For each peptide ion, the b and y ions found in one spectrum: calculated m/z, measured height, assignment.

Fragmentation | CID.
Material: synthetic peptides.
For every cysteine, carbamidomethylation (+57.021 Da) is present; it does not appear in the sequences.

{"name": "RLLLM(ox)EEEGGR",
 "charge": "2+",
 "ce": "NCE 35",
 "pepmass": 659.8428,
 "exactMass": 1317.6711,
 "ions": [[232.14, 2, "y2"], [270.19, 6, "b2"], [274.13, 1, "y5^2+"], [289.16, 95, "y3"], [322.20, 2, "b5^2+"], [383.28, 15, "b3"], [412.17, 2, "y7^2+"], [418.20, 100, "y4"], [451.24, 2, "b7^2+"], [468.71, 12, "y8^2+"], [496.36, 26, "b4"], [525.25, 3, "y9^2+"], [544.28, 3, "b9^2+"], [547.25, 73, "y5"], [572.79, 6, "b10^2+"], [581.79, 6, "y10^2+"], [643.40, 22, "b5"], [676.29, 11, "y6"], [772.44, 48, "b6"], [823.33, 7, "y7"], [901.48, 75, "b7"], [936.41, 10, "y8"], [1030.52, 87, "b8"], [1049.49, 7, "y9"], [1087.55, 8, "b9"], [1144.57, 23, "b10"], [1162.58, 25, "y10"]]}

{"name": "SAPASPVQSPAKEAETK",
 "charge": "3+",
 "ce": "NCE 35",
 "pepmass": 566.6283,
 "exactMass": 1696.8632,
 "ions": [[159.08, 1, "b2"], [248.16, 1, "y2"], [256.13, 1, "b3"], [289.15, 1, "y5^2+"], [327.17, 1, "b4"], [353.19, 1, "y6^2+"], [377.20, 1, "y3"], [414.20, 2, "b5"], [437.24, 1, "y8^2+"], [448.24, 1, "y4"], [480.75, 1, "y9^2+"], [511.25, 1, "b6"], [544.78, 1, "y10^2+"], [561.30, 1, "b12^2+"], [610.32, 1, "b7"], [642.84, 8, "y12^2+"], [686.36, 16, "y13^2+"], [705.38, 1, "y6"], [721.88, 5, "y14^2+"], [725.86, 2, "b15^2+"], [770.40, 100, "y15^2+"], [776.39, 1, "b16^2+"], [776.41, 1, "y7"], [873.47, 1, "y8"], [922.46, 1, "b10"], [960.50, 1, "y9"], [993.50, 1, "b11"]]}

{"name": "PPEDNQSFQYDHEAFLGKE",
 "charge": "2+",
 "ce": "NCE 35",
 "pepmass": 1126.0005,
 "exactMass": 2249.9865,
 "ions": [[324.16, 2, "b3"], [333.18, 3, "y3"], [439.18, 27, "b4"], [446.26, 9, "y4"], [523.25, 1, "y9^2+"], [553.23, 6, "b5"], [593.33, 13, "y5"], [664.37, 24, "y6"], [681.28, 10, "b6"], [729.80, 15, "b12^2+"], [742.35, 1, "y12^2+"], [768.32, 6, "b7"], [785.86, 11, "y13^2+"], [793.41, 11, "y7"], [794.32, 49, "b13^2+"], [829.84, 65, "b14^2+"], [849.89, 2, "y14^2+"], [903.37, 60, "b15^2+"], [906.91, 9, "y15^2+"], [915.38, 5, "b8"], [930.47, 86, "y8"], [959.92, 44, "b16^2+"], [964.43, 2, "y16^2+"], [988.43, 16, "b17^2+"], [1028.95, 7, "y17^2+"], [1043.44, 36, "b9"], [1045.49, 20, "y9"], [1052.47, 100, "b18^2+"], [1077.47, 26, "y18^2+"], [1206.51, 24, "b10"], [1208.56, 18, "y10"], [1321.53, 86, "b11"], [1336.62, 8, "y11"], [1458.59, 15, "b12"], [1483.69, 9, "y12"], [1570.72, 17, "y13"], [1587.63, 22, "b13"], [1658.67, 15, "b14"], [1698.78, 1, "y14"], [1805.74, 12, "b15"], [1812.82, 15, "y15"], [1918.82, 8, "b16"], [1927.85, 2, "y16"], [1975.85, 2, "b17"]]}

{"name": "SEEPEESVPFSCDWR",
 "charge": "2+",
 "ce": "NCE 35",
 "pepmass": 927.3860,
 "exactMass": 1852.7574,
 "ions": [[346.12, 1, "b3"], [361.20, 4, "y2"], [443.18, 1, "b4"], [476.23, 1, "y3"], [484.21, 1, "y7^2+"], [572.22, 1, "b5"], [577.26, 1, "y9^2+"], [636.26, 3, "y4"], [641.78, 1, "y10^2+"], [701.26, 3, "b6"], [706.30, 1, "y11^2+"], [723.29, 5, "y5"], [754.83, 31, "y12^2+"], [788.29, 3, "b7"], [819.35, 5, "y13^2+"], [870.36, 7, "y6"], [883.87, 1, "y14^2+"], [887.36, 32, "b8"], [967.41, 100, "y7"], [984.42, 1, "b9"], [1066.48, 7, "y8"], [1131.48, 2, "b10"], [1153.51, 8, "y9"], [1218.52, 1, "b11"], [1282.55, 3, "y10"], [1378.55, 1, "b12"], [1411.59, 1, "y11"], [1493.57, 2, "b13"], [1508.65, 3, "y12"], [1637.69, 1, "y13"], [1679.65, 1, "b14"]]}

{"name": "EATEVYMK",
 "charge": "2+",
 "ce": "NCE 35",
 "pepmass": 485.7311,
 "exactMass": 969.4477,
 "ions": [[147.11, 11, "y1"], [201.09, 3, "b2"], [278.15, 16, "y2"], [302.13, 1, "b3"], [335.17, 1, "y5^2+"], [385.69, 20, "y6^2+"], [421.21, 2, "y7^2+"], [431.18, 1, "b4"], [441.22, 100, "y3"], [530.25, 1, "b5"], [540.29, 48, "y4"], [669.33, 12, "y5"], [693.31, 1, "b6"], [770.38, 8, "y6"], [824.35, 2, "b7"], [841.41, 1, "y7"]]}

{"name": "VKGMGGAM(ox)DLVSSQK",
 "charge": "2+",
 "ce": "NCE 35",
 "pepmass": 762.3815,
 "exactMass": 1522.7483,
 "ions": [[228.17, 8, "b2"], [275.17, 5, "y2"], [285.19, 6, "b3"], [301.16, 1, "b7^2+"], [362.20, 11, "y3"], [374.68, 5, "b8^2+"], [388.71, 2, "y7^2+"], [416.23, 9, "b4"], [432.19, 5, "b9^2+"], [449.24, 53, "y4"], [462.23, 1, "y8^2+"], [473.25, 9, "b5"], [497.75, 3, "y9^2+"], [526.26, 5, "y10^2+"], [530.28, 13, "b6"], [538.27, 2, "b11^2+"], [548.30, 25, "y5"], [554.77, 5, "y11^2+"], [581.78, 2, "b12^2+"], [601.31, 17, "b7"], [620.29, 5, "y12^2+"], [625.30, 9, "b13^2+"], [648.80, 25, "y13^2+"], [661.39, 64, "y6"], [689.33, 17, "b14^2+"], [712.85, 41, "y14^2+"], [748.35, 28, "b8"], [776.41, 16, "y7"], [863.38, 39, "b9"], [923.45, 20, "y8"], [976.46, 27, "b10"], [994.49, 13, "y9"], [1051.51, 23, "y10"], [1075.53, 46, "b11"], [1108.53, 70, "y11"], [1162.56, 8, "b12"], [1239.57, 14, "y12"], [1249.59, 8, "b13"], [1296.59, 100, "y13"], [1377.65, 11, "b14"], [1424.69, 1, "y14"]]}